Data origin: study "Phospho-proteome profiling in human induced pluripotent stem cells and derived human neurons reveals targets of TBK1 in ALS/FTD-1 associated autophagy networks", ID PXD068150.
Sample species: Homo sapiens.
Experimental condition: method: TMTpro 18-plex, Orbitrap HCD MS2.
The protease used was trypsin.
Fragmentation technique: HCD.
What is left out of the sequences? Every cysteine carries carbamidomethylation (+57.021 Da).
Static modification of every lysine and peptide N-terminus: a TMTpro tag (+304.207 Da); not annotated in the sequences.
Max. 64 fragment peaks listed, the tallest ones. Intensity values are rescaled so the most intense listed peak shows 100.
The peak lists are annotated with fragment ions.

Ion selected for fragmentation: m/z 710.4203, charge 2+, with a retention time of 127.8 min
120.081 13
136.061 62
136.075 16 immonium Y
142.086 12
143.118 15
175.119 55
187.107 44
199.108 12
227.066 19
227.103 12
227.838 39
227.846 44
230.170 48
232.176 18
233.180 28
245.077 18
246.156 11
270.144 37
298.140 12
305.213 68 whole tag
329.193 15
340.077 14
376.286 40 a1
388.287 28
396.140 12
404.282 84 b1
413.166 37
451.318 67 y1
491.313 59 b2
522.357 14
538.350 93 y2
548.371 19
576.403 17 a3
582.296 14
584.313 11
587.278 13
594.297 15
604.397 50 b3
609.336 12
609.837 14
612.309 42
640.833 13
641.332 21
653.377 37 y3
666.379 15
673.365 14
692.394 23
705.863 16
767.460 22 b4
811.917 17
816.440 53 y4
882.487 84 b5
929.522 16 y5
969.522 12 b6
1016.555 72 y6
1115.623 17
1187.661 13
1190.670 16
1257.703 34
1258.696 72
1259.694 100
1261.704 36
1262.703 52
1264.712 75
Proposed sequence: VSIYDSK
Reliability: confident
Modifications: only the fixed ones | Molecular formula: C52[13C]14H108N10[15N]4O19 | Theoretical neutral mass: 1418.8266 Da | Explained intensity: 38% | Bond coverage: 6 of 6 | Organism: Homo sapiens | Residues the ladder does not order: none